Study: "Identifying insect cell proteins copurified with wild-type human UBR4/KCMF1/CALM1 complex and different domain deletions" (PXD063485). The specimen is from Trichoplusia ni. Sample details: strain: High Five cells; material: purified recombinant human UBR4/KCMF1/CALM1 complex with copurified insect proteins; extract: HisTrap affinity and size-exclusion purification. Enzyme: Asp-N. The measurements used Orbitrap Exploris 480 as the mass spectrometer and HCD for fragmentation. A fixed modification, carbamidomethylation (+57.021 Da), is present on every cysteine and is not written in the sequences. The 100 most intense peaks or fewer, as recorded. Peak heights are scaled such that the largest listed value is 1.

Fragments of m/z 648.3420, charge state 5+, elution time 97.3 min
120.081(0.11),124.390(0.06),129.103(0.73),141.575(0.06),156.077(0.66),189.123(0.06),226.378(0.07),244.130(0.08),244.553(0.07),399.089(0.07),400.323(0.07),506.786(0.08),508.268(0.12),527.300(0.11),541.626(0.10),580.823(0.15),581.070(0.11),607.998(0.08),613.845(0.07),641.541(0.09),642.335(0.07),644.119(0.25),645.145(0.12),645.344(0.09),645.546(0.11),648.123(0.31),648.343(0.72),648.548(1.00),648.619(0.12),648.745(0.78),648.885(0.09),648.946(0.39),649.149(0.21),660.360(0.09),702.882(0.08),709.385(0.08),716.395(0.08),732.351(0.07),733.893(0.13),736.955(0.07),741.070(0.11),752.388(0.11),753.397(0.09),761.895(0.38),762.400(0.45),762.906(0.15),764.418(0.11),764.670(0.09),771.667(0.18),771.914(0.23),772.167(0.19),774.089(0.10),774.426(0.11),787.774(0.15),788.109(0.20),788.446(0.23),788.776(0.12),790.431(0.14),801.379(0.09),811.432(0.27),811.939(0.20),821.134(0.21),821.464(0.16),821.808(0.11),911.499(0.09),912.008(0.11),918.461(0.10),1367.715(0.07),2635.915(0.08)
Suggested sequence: DSTKSAAASVVDKGVSIVGGAKDTVANRLFHH
ID confidence: fairly confident
Not ruled out: -
PTMs: none; Elemental formula: C139H229N43O46; Theoretical neutral mass: 3236.6902 Da; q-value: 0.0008; Protein's organism: Trichoplusia ni; Precursor neutral mass: 3236.674 Da
Peak identities: parent^5+ isotope at 648.55, parent^5+ 2nd isotope at 648.75, parent^5+ at 648.34, y1 at 156.08, y14^2+ isotope at 762.40, parent^5+ 3rd isotope at 648.95, y14^2+ at 761.90, y15^2+ at 811.43, y15^2+ isotope at 811.94, y14^2+ 2nd isotope at 762.91, y14^3+ at 508.27, y22^3+ isotope at 774.43, Imm-F at 120.08, b16^2+ at 752.39, y17^2+ isotope at 912.01, y21^3+ at 741.07, b10 at 918.46, y22^3+ at 774.09, b9-H2O at 801.38, y11-H2O^2+ at 660.36, y17^2+ at 911.50, y5 at 709.39, y17^3+ at 608.00, int(GVS) at 244.13, b8 at 732.35